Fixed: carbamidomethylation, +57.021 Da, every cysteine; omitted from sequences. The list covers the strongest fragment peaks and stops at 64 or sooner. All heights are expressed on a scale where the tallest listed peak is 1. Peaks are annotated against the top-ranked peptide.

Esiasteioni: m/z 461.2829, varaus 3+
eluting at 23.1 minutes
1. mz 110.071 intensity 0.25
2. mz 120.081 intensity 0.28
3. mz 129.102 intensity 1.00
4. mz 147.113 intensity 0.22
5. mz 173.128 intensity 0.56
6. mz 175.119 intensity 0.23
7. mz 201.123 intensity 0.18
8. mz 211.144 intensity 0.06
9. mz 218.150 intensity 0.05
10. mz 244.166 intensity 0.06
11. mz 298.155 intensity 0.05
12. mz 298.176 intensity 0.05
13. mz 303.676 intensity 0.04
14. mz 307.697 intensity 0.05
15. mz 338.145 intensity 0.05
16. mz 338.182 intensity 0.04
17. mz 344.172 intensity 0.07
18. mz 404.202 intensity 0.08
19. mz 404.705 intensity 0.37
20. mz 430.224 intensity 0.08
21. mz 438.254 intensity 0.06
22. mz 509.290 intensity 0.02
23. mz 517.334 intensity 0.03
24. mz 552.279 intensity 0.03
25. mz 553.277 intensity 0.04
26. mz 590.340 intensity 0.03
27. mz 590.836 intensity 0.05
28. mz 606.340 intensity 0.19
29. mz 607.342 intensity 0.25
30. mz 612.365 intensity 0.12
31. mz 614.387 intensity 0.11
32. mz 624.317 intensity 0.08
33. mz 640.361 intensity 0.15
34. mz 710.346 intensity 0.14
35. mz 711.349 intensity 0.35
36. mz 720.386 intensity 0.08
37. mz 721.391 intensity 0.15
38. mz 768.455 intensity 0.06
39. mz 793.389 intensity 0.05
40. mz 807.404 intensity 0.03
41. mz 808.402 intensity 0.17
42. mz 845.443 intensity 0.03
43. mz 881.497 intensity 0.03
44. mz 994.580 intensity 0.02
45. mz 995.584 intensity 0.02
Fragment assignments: [(147.113, "y1 +K"), (218.150, "y2 +A"), (517.334, "y5 +SLV"), (614.387, "y6 +P"), (307.697, "y6(2+)"), (430.224, "b3 +CRL"), (640.361, "b5 +PL"), (768.455, "b6 +K"), (129.102, "y1-H2O"), (201.123, "y2-NH3"), (612.365, "a5")]
Leading candidate: CRLPLKPSLVAK
Estimated probability: 99%
Modified residues: only the fixed ones
Elemental formula: C62H112N18O15S
Calculated mass: 1380.8275 Da
Error: -0.5 ppm
Explained intensity: 34%
Neutral mass: 1380.827 Da
Residues whose order the peaks leave open: C1-L3, P4-L5, S8-V10

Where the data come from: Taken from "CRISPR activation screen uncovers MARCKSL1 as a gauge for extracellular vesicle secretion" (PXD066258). Organism(s): Homo sapiens. The study asks how cells balance plasma membrane budding and late endosome fusion in extracellular vesicle release, following up a CRISPRa screen that identified MARCKSL1 as a regulator of CD63 surface display. These runs are gel bands from TurboID proximity biotinylation pull-downs used to find MARCKSL1 interaction partners in human cells. Digested with trypsin. Fragmentation type: HCD.